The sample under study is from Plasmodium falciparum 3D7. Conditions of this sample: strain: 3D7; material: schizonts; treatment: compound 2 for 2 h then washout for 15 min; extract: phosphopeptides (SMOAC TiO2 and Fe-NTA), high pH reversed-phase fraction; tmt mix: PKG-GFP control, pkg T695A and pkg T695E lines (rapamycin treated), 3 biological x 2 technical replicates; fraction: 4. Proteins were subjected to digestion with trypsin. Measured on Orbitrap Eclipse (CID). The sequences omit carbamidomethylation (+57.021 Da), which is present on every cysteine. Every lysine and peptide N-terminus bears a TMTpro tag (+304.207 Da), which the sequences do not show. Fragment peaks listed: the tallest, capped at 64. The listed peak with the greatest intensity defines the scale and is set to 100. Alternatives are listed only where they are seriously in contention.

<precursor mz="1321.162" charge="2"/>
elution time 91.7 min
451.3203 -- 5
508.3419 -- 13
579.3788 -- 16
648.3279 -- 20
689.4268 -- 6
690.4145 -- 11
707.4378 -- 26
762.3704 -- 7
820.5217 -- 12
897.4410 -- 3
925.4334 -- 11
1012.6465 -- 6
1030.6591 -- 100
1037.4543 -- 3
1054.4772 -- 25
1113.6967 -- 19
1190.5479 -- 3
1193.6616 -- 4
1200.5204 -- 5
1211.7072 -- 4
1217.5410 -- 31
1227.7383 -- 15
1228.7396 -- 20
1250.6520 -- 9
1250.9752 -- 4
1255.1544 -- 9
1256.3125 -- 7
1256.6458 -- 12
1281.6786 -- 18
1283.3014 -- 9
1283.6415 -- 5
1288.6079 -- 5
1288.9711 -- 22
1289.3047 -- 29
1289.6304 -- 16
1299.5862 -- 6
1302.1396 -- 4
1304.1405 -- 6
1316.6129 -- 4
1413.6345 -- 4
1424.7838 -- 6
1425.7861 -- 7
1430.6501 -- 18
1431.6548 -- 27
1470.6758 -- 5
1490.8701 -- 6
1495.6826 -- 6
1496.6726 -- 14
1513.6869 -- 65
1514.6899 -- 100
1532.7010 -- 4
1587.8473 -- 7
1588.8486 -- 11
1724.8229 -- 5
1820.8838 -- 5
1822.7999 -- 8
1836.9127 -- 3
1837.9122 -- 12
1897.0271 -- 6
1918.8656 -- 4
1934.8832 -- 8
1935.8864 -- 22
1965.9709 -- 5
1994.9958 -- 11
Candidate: NNDNYEYVNT(+79.97)PLIQAGK - confident
PTMs: phosphorylation on T10; Explained intensity: 70%; Species: Plasmodium falciparum; Precursor neutral mass: 2640.309 Da
Explained peaks: 1514.6899 (b10-H3PO4+ isotope); 1030.6591 (y7+); 1513.6869 (b10-H3PO4+); 1217.5410 (b7+); 1431.6548 (b9+ isotope); 707.4378 (y4+); 1054.4772 (b6+); 648.3279 (b3+); 1228.7396 (y9-H3PO4+ isotope); 1113.6967 (y8-H3PO4+); 1430.6501 (b9+); 579.3788 (y3+); 1227.7383 (y9-H3PO4+); 508.3419 (y2+); 820.5217 (y5+); 1588.8486 (y11+ isotope); 925.4334 (b5+); 690.4145 (y4-NH3+); 1934.8832 (b13+); 762.3704 (b4+); 1587.8473 (y11+); 1425.7861 (y10+ isotope); 689.4268 (y4-H2O+); 1424.7838 (y10+); 1299.5862 (b8-NH3+); 451.3203 (y1+); 1200.5204 (b7-NH3+); 1288.6079 (a8+); 1413.6345 (b9-NH3+); 1193.6616 (y8-H2O+); 1316.6129 (b8+); 1836.9127 (b13-H3PO4+); 897.4410 (a5+); 1037.4543 (b6-NH3+)